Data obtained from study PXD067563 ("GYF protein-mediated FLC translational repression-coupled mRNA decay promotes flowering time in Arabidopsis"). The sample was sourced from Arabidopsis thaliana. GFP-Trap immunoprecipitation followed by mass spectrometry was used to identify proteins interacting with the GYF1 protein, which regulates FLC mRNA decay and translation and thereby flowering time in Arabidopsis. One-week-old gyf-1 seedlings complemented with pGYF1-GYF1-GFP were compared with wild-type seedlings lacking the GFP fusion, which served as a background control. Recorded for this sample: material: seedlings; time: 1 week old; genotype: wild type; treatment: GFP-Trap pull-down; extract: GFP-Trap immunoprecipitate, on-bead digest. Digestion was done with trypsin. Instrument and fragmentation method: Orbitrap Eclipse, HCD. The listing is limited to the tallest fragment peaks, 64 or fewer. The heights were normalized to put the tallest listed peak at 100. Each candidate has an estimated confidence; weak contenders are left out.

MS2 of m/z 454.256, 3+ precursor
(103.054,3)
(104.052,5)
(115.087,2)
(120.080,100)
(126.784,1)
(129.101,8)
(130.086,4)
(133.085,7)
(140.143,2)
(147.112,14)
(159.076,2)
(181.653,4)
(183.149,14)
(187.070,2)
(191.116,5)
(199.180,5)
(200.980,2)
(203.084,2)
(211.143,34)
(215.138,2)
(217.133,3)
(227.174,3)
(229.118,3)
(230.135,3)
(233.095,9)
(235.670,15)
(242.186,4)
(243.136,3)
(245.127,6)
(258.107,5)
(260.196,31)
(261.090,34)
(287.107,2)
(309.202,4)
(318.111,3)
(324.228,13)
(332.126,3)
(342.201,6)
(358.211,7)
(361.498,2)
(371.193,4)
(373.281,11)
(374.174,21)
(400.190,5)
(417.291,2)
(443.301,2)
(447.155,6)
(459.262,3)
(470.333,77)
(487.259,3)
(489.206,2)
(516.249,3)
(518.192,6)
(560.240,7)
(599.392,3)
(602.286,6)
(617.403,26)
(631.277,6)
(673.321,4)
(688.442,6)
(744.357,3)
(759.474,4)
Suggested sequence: MELIDAAFPLLK, 99%
Calculated mass: 1359.7472 Da
Intensity explained: 86%
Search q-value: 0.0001
Order not shown by the fragments: M1-E2
Assignments: 104.052: Imm-M; 120.080: Imm-F; 129.101: y1-H2O; 130.086: y1-NH3; 147.112: y1; 159.076: internal DA-CO; 183.149: internal PL-CO; 187.070: internal DA; 199.180: internal LI-CO; 211.143: internal PL; 215.138: internal EL-CO; 217.133: internal FP-CO; 227.174: internal LI; 229.118: internal ID; 233.095: a2; 235.670: y4++; 242.186: y2-H2O; 243.136: internal EL; 245.127: internal FP; 258.107: internal DAA; 260.196: y2; 261.090: b2; 309.202: y5++; 324.228: internal PLL; 342.201: internal LID; 358.211: internal FPL; 371.193: internal IDAA; 373.281: y3; 374.174: b3; 459.262: a4; 470.333: y4; 487.259: b4; 602.286: b5; 617.403: y5; 673.321: b6; 688.442: y6; 744.357: b7; 759.474: y7